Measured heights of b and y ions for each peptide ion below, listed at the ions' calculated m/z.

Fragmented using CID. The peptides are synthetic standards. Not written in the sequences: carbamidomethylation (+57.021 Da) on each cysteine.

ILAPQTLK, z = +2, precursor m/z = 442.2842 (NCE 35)
> m/z 227.175 intensiteit 53 (b2)
> m/z 298.213 intensiteit 20 (b3)
> m/z 329.200 intensiteit 6 (y6(2+))
> m/z 385.742 intensiteit 1 (y7(2+))
> m/z 586.356 intensiteit 45 (y5)
> m/z 657.393 intensiteit 100 (y6)
> m/z 737.456 intensiteit 1 (b7)
> m/z 770.477 intensiteit 10 (y7)

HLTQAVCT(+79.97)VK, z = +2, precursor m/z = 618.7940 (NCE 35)
> m/z 246.181 intensiteit 8 (y2)
> m/z 251.150 intensiteit 76 (b2)
> m/z 276.150 intensiteit 6 (b5(2+))
> m/z 325.685 intensiteit 3 (b6(2+))
> m/z 343.651 intensiteit 3 (y5(2+))
> m/z 352.198 intensiteit 4 (b3)
> m/z 379.169 intensiteit 1 (y6(2+))
> m/z 405.700 intensiteit 1 (b7(2+))
> m/z 427.195 intensiteit 5 (y3)
> m/z 443.199 intensiteit 1 (y7(2+))
> m/z 480.257 intensiteit 7 (b4)
> m/z 493.722 intensiteit 2 (y8(2+))
> m/z 496.207 intensiteit 10 (b8(2+))
> m/z 545.741 intensiteit 2 (b9(2+))
> m/z 550.265 intensiteit 3 (y9(2+))
> m/z 551.294 intensiteit 16 (b5)
> m/z 587.226 intensiteit 22 (y4)
> m/z 650.362 intensiteit 16 (b6)
> m/z 686.294 intensiteit 16 (y5)
> m/z 757.331 intensiteit 15 (y6)
> m/z 810.393 intensiteit 8 (b7)
> m/z 885.390 intensiteit 1 (y7)
> m/z 986.438 intensiteit 100 (y8)
> m/z 991.407 intensiteit 3 (b8)
> m/z 1090.475 intensiteit 7 (b9)
> m/z 1099.522 intensiteit 8 (y9)

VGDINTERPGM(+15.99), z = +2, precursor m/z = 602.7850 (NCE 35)
> m/z 223.075 intensiteit 5 (y2)
> m/z 272.124 intensiteit 32 (b3)
> m/z 320.127 intensiteit 58 (y3)
> m/z 353.663 intensiteit 3 (y6(2+))
> m/z 385.208 intensiteit 22 (b4)
> m/z 410.685 intensiteit 7 (y7(2+))
> m/z 443.225 intensiteit 2 (b8(2+))
> m/z 467.227 intensiteit 4 (y8(2+))
> m/z 476.229 intensiteit 40 (y4)
> m/z 491.751 intensiteit 2 (b9(2+))
> m/z 499.251 intensiteit 14 (b5)
> m/z 520.262 intensiteit 6 (b10(2+))
> m/z 524.740 intensiteit 5 (y9(2+))
> m/z 553.251 intensiteit 11 (y10(2+))
> m/z 706.319 intensiteit 54 (y6)
> m/z 729.341 intensiteit 9 (b7)
> m/z 820.362 intensiteit 100 (y7)
> m/z 885.442 intensiteit 86 (b8)
> m/z 933.446 intensiteit 12 (y8)
> m/z 1039.517 intensiteit 3 (b10)
> m/z 1048.473 intensiteit 4 (y9)
> m/z 1105.494 intensiteit 4 (y10)

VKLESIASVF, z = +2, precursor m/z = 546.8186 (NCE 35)
> m/z 166.086 intensiteit 33 (y1)
> m/z 228.171 intensiteit 7 (b2)
> m/z 265.155 intensiteit 14 (y2)
> m/z 279.168 intensiteit 6 (b5(2+))
> m/z 335.710 intensiteit 2 (b6(2+))
> m/z 341.255 intensiteit 1 (b3)
> m/z 352.187 intensiteit 10 (y3)
> m/z 371.229 intensiteit 3 (b7(2+))
> m/z 414.745 intensiteit 10 (b8(2+))
> m/z 423.224 intensiteit 26 (y4)
> m/z 464.279 intensiteit 71 (b9(2+))
> m/z 470.297 intensiteit 23 (b4)
> m/z 497.284 intensiteit 3 (y9(2+))
> m/z 536.308 intensiteit 5 (y5)
> m/z 557.329 intensiteit 3 (b5)
> m/z 623.340 intensiteit 12 (y6)
> m/z 670.413 intensiteit 41 (b6)
> m/z 741.451 intensiteit 31 (b7)
> m/z 752.383 intensiteit 1 (y7)
> m/z 828.483 intensiteit 26 (b8)
> m/z 865.467 intensiteit 16 (y8)
> m/z 927.551 intensiteit 100 (b9)
> m/z 993.562 intensiteit 1 (y9)